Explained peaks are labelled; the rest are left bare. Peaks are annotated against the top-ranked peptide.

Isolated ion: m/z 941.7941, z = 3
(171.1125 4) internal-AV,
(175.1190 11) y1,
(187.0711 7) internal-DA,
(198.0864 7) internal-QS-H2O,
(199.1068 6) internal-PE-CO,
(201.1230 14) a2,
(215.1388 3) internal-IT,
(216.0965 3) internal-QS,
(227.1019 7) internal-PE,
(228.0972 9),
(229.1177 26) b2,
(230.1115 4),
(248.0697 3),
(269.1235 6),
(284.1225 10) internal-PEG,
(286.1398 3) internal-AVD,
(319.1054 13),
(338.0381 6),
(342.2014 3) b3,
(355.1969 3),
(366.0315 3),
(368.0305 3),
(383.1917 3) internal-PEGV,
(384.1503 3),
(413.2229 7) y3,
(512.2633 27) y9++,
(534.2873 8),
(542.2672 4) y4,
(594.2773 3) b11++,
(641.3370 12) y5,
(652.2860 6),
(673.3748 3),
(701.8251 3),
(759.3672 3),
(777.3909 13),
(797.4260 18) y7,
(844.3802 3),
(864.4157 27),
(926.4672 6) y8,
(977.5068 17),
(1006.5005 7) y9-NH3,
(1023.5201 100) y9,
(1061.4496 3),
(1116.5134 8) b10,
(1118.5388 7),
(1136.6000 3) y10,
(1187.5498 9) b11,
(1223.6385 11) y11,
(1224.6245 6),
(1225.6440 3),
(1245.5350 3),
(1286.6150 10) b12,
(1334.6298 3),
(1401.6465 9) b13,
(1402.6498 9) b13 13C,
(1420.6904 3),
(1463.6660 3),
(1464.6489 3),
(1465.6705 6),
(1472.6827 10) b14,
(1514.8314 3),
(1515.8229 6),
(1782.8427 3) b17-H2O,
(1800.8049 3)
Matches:
- VEITSMNHGFAVDAQSLPEGVVETHR - 99%
Elemental formula: C121H191N35O41S | Bonds covered: 16 of 25 | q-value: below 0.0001 | Taxon: Ruegeria pomeroyi | Order not fixed by the main ion series: V1-E2, T4-F10, G20-V21, T24-H25

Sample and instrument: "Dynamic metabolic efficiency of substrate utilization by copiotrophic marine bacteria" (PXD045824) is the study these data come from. The study's record names Alteromonas macleodii and Ruegeria pomeroyi DSS-3. Proteolytic enzyme: trypsin. MS/MS acquired on Orbitrap Fusion.